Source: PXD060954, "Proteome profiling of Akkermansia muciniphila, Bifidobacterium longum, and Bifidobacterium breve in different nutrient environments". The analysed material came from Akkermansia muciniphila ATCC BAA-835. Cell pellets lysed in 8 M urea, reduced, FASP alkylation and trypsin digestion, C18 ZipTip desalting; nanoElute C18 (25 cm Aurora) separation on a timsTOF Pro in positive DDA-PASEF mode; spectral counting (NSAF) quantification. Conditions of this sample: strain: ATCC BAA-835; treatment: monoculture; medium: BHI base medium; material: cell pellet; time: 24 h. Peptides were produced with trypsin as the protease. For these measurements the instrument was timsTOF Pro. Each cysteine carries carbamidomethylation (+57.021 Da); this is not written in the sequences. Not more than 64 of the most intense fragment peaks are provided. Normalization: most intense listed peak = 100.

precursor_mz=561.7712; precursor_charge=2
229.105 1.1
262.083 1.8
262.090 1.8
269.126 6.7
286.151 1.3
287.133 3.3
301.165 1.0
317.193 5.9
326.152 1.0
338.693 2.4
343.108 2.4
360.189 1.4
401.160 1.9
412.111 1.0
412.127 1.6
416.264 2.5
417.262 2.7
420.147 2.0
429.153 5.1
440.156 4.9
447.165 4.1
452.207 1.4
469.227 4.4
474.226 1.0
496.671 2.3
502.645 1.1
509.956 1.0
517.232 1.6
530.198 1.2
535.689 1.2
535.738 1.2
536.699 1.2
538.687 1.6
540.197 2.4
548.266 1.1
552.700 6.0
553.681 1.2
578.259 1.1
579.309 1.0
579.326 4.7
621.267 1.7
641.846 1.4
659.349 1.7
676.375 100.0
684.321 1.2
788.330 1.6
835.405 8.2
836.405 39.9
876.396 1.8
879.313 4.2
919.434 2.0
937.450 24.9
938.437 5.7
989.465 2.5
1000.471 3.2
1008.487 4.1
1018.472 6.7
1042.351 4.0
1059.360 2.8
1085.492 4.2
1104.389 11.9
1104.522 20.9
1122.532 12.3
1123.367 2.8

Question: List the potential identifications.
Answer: NATCPYVAAR, probability 0.99

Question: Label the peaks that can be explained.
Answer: 262.083 int. TC, 269.126 b(3)-18, 287.133 b(3), 317.193 y(3), 338.693 y(6)^2+, 360.189 int. PYV, 416.264 y(4), 429.153 b(4)-18, 447.165 b(4), 469.227 y(8)^2+, 579.326 y(5), 659.349 y(6)-17, 676.375 y(6), 788.330 b(7)-18, 836.405 y(7), 919.434 y(8)-18, 937.450 y(8), 1008.487 y(9), 1122.532 precursor

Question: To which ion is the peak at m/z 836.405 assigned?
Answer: The signal at m/z 836.405 is annotated y(7): the last 7 residues (CPYVAAR), charge 1+.

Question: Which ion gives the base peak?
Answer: m/z 676.375: y(6), the last 6 residues (PYVAAR), charge 1+.

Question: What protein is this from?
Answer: ATP-dependent dethiobiotin synthetase BioD (bioD, B2UNC5), residues 70 to 79.